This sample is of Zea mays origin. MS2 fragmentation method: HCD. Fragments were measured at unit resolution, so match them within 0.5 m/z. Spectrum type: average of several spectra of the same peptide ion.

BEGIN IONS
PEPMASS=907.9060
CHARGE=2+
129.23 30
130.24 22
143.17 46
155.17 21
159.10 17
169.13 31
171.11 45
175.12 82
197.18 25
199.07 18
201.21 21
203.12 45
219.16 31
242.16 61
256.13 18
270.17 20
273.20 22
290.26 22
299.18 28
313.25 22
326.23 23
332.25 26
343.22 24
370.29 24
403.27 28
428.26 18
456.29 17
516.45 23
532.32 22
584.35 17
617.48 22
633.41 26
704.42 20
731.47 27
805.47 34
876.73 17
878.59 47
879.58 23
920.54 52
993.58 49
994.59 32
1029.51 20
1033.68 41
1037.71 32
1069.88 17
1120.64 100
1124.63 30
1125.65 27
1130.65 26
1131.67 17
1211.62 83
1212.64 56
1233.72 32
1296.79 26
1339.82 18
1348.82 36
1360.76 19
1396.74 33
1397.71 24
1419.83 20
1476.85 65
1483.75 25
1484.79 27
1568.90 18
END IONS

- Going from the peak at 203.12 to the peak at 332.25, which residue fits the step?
  That is a gap of 129.13, so it matches glutamate (E) (residue mass 129.04).

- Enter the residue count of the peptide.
  Number of residues: 16.

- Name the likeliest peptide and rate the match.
  1) MAESGQSMDFNTLLDR: secure, 99%

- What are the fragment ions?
  y10 (1211.62), a2 or y1 (175.12), y10 isotope (1212.64), y8 (993.58), y7 (878.59), b2 (203.12), y12 (1396.74), y8 isotope (994.59), y9 (1124.63), y3 (403.27), y6 (731.47), y13 isotope (1484.79), y9 isotope (1125.65), b3 (332.25), y13 (1483.75), y12 isotope (1397.71), y7 isotope (879.58), y4 (516.45), y5 (617.48), y2 (290.26), y2-NH3 (273.20), y11 (1339.82)